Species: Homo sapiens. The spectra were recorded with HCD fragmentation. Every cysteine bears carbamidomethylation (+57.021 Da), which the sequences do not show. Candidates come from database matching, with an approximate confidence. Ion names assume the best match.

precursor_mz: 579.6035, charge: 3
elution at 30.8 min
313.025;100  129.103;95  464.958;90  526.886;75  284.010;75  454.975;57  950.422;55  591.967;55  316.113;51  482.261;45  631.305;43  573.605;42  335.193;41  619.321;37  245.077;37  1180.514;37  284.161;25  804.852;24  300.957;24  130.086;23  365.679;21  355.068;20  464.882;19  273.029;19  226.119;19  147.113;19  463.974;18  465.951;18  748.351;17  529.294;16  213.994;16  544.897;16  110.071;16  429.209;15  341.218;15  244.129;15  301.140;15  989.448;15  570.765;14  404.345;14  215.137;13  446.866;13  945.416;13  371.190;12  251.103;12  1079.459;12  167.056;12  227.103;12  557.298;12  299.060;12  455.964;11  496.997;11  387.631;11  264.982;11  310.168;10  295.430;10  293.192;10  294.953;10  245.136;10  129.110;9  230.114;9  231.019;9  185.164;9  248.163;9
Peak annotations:
- 110.07: immonium H
- 129.10: y1-H2O
- 130.09: y1-NH3
- 147.11: y1
- 226.12: b2-H2O
- 227.10: b2-NH3
- 244.13: b2
- 248.16: y2
- 310.17: y5++
- 316.11: internal-DEA
- 335.19: y3
- 365.68: y6-H2O++
- 482.26: y4
- 557.30: b5
- 573.61: p-H2O+++
- 619.32: y5
- 748.35: y6
- 804.85: y14++
- 950.42: y8
- 989.45: b9
- 1079.46: y9
- 1180.51: y10
Assignment: KDEALTESDEHFSTK
Certainty: 0.99
Molecular formula: C73H113N19O30 | Calculated mass: 1735.7901 Da | Error: -0.8 ppm | Bond coverage: 11 of 14 | Measured neutral mass: 1735.789 Da